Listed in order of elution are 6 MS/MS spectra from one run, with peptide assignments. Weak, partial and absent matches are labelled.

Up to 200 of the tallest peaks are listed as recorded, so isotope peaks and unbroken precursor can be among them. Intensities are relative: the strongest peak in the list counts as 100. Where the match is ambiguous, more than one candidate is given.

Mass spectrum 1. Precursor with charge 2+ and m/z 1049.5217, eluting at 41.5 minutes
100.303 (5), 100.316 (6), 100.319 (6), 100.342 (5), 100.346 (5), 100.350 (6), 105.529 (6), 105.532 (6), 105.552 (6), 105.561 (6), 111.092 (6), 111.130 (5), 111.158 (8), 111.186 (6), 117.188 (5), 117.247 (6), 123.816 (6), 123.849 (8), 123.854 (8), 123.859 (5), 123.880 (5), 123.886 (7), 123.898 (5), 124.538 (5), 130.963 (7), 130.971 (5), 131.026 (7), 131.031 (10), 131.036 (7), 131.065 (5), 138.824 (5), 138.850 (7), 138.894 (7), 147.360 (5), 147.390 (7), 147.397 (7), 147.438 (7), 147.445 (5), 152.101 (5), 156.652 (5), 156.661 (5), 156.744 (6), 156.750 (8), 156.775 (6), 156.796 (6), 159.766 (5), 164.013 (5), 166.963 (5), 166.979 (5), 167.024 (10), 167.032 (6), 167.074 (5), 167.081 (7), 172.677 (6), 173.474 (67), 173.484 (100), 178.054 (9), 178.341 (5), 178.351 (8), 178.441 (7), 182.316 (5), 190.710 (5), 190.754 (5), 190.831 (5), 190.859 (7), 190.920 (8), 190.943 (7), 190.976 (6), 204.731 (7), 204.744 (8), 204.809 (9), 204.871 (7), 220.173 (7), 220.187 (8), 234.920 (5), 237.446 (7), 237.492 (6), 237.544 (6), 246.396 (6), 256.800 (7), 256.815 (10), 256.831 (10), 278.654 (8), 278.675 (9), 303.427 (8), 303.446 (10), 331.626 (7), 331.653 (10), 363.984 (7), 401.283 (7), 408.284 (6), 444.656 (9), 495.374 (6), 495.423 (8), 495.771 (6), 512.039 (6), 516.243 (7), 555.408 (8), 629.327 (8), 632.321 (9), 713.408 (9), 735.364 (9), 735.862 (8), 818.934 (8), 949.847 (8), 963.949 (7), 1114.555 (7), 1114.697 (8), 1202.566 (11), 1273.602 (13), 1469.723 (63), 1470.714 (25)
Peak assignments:
632.321,y6
1202.566,y11
1273.602,y12 +A
1469.723,y14 +PV
735.364,y14++
629.327,b7
735.862,y14++ isotope
1470.714,y14 isotope
Candidates, best first:
1. LTTNAGAPVADNQNVMTAGPR: 0.60

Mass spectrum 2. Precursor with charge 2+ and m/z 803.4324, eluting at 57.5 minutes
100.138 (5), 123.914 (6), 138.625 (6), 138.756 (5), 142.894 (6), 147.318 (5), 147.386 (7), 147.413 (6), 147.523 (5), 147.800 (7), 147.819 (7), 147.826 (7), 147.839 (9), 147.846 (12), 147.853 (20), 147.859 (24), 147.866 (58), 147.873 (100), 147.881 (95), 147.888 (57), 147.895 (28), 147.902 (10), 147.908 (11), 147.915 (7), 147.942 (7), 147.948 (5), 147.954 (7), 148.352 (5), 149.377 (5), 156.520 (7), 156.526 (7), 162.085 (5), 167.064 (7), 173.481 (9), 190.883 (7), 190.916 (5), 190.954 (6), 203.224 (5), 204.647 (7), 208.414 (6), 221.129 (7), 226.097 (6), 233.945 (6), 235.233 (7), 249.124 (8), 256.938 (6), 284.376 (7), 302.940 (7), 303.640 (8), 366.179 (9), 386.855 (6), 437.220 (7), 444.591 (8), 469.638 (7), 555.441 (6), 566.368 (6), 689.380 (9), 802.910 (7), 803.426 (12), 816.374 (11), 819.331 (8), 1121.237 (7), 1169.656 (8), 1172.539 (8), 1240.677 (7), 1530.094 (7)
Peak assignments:
1169.656,y11
689.380,y13++ +HA
366.179,b3 +DIH
437.220,b4 +A
Candidates, best first:
1. DIHAEVQANPGTLIK: 0.60

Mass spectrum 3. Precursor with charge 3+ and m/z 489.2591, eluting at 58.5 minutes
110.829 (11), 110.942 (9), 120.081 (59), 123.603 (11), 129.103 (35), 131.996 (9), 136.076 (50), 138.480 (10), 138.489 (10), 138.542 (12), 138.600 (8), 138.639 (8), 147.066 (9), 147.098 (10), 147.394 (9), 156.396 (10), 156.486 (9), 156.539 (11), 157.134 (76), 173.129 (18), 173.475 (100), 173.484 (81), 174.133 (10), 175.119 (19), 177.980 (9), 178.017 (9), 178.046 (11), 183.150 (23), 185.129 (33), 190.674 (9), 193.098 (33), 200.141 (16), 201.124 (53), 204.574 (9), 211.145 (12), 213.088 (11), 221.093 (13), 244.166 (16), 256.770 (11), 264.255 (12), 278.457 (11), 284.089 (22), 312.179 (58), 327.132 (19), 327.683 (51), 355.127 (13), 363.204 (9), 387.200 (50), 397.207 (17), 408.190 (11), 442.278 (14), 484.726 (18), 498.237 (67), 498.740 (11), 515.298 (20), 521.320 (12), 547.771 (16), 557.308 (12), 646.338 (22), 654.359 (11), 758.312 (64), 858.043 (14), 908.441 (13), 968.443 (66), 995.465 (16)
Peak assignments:
175.119,y1 +R
312.179,y2 +H
758.312,y6
968.443,y8 +PI
484.726,y8++
185.129,b2 +AI
646.338,b12++
157.134,a2
Candidates, best first:
1. AITVLPITDDDHR: 0.90

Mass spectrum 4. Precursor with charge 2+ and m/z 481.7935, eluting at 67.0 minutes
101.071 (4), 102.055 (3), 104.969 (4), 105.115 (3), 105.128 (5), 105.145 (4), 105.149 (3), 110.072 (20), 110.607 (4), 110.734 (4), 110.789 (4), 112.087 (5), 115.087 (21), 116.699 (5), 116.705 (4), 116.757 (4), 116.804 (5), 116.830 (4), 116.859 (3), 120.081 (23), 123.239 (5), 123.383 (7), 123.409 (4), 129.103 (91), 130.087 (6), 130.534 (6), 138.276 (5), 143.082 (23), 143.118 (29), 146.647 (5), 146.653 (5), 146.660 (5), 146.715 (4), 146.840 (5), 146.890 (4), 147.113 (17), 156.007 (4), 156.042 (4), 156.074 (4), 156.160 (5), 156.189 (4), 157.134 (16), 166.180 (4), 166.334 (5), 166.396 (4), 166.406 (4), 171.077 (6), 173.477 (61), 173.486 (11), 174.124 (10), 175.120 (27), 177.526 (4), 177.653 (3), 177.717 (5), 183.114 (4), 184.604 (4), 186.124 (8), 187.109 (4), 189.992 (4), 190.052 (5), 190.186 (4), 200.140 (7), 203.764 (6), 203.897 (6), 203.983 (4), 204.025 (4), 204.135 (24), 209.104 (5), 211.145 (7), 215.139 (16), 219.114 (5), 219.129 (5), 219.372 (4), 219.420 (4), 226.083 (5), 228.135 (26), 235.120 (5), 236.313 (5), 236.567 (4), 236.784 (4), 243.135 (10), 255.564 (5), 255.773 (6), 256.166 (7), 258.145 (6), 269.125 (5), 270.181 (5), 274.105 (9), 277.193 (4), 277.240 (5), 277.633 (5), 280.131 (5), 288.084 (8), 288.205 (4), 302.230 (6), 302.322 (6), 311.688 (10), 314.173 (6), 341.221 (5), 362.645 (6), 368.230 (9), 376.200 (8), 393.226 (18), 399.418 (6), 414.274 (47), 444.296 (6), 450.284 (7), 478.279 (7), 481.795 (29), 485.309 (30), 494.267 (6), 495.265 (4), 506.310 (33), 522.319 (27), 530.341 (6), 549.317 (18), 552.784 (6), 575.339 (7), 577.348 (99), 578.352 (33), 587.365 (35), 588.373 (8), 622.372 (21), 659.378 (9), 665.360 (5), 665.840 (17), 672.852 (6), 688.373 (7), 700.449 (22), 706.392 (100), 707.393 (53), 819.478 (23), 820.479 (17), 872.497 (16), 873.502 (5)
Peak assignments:
147.113,y1 +K
204.135,y2 +G
414.274,y4 +PL
485.309,y5 +A
622.372,y6 +H
311.688,y6++
368.230,y7++ +L
228.135,b3 +AGV
341.221,b4 +L
478.279,b5 +H
549.317,b6 +A
129.103,y1-H2O
130.087,y1-NH3
186.124,y2-H2O
187.109,y2-NH3
101.071,a2
200.140,a3
450.284,a5
481.795,parent++
110.072,immonium H
Candidates, best first:
1. AGVLHAPLGK: 0.99
Apparently also in the isolation window: AAIEALFAR (2+, m/z 481.28): b2 143.082, y1 175.120, b3 256.166, y3 393.226, y4 506.310, y5 577.348, y6 706.392, y7 819.478

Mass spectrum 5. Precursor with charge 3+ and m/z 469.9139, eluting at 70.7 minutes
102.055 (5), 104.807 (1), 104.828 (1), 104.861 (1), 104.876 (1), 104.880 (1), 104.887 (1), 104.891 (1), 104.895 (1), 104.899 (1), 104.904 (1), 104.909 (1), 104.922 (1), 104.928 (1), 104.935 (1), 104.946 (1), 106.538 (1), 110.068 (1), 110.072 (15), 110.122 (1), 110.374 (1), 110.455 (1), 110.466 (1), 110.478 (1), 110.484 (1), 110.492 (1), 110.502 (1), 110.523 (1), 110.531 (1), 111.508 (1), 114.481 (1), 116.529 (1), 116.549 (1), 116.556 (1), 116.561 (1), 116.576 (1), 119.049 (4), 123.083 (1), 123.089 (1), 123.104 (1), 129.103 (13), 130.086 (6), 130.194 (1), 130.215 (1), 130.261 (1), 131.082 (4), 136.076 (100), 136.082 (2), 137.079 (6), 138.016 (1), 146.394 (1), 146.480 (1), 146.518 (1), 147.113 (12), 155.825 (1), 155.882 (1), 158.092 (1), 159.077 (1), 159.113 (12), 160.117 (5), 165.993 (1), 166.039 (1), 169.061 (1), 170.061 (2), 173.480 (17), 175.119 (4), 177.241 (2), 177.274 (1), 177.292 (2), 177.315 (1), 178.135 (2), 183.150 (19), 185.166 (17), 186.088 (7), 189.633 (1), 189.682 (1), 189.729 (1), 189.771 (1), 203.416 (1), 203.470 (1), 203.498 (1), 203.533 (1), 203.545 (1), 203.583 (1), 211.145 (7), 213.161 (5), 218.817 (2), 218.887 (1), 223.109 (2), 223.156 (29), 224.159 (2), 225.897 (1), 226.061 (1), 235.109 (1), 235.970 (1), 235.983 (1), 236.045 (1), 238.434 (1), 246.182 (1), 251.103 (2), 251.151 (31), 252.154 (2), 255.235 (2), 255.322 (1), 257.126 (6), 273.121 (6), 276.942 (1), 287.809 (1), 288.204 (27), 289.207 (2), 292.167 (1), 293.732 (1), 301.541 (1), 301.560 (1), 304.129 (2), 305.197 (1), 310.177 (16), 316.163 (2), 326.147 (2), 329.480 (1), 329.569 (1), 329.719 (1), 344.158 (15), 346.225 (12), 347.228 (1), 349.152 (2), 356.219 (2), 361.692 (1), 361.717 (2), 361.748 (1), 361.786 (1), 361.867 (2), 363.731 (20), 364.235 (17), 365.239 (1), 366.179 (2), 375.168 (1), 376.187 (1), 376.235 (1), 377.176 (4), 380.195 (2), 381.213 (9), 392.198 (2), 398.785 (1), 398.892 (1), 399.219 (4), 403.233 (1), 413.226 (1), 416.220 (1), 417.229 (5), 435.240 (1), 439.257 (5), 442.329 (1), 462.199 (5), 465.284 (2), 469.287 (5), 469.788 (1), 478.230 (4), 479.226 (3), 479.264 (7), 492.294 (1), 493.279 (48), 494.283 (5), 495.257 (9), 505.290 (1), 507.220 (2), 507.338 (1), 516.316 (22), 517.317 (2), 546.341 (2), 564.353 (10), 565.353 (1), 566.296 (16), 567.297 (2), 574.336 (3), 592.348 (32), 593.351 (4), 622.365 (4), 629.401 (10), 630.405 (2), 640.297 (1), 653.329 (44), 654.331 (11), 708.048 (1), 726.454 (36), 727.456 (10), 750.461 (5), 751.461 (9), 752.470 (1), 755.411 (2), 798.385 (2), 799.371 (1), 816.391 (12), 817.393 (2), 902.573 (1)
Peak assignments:
147.113,y1 +K
310.177,y2 +Y
381.213,y3 +A
495.257,y4 +N
566.296,y5 +A
653.329,y6 +S
816.391,y7 +Y
251.151,b2 +HI
493.279,b4 +IE
592.348,b5 +V
755.411,b6 +Y
129.103,y1-H2O
130.086,y1-NH3
292.167,y2-H2O
478.230,y4-NH3
798.385,y7-H2O
799.371,y7-NH3
346.225,b3-H2O
574.336,b5-H2O
223.156,a2
465.284,a4
564.353,a5
131.082,int. SA-CO
158.092,int. AN-CO
159.077,int. SA
186.088,int. AN
223.109,int. YS-CO
235.109,int. AY
251.103,int. YS
257.126,int. ANA
273.121,int. SAN
344.158,int. SANA
349.152,int. NAY
356.219,int. IIE
102.055,immonium E
110.072,immonium H
136.076,immonium Y
137.079,immonium Y isotope
224.159,a2 isotope
252.154,b2 isotope
347.228,b3-H2O isotope
494.283,b4 isotope
565.353,a5 isotope
567.297,y5 isotope
593.351,b5 isotope
654.331,y6 isotope
817.393,y7 isotope
Candidates, best first:
1. HIIEVYSANAYK: 0.99

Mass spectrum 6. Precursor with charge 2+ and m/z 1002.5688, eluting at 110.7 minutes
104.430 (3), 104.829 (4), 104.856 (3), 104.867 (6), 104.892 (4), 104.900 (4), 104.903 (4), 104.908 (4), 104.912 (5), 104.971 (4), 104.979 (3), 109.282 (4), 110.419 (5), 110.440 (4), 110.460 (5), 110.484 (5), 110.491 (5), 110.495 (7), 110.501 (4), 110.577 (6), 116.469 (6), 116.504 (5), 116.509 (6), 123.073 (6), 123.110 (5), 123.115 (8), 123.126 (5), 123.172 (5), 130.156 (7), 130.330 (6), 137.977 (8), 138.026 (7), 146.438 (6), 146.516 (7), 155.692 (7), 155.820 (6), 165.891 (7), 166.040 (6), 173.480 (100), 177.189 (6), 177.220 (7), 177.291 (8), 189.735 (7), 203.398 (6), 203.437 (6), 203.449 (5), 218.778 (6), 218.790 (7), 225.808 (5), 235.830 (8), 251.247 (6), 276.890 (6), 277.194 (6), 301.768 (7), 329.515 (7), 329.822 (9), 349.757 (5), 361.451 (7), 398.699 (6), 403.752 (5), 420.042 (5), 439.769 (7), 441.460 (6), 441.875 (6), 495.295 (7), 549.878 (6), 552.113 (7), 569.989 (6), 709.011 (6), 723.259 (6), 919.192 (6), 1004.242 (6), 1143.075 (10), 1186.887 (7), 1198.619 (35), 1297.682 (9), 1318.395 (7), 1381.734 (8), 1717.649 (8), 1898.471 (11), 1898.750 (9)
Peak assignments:
1198.619,y10
1297.682,y11 +V
495.295,b5
Candidates, best first:
1. IGPNLIVVPTSVLPNWER: 0.60

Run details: Organism(s): Nitratidesulfovibrio vulgaris str. Hildenborough. Cell pellets freeze-thaw lysed, deoxycholate, DTT/IAA, in-solution trypsin digestion, BSA spike, C18 ziptip desalting; nanoLC C18 120-min gradient, Orbitrap Fusion positive mode, CID MS2 in ion trap, label-free. Sample details: strain: Hildenborough DSM 644; material: whole cell pellet; treatment: no sulfamethoxazole; dose: 0 µM; medium: hydrogen, acetate, sulfate; time: day 31, late stationary phase; extract: tryptic digest of crude extract. Protein cleavage by trypsin. Acquired on Orbitrap Fusion with HCD.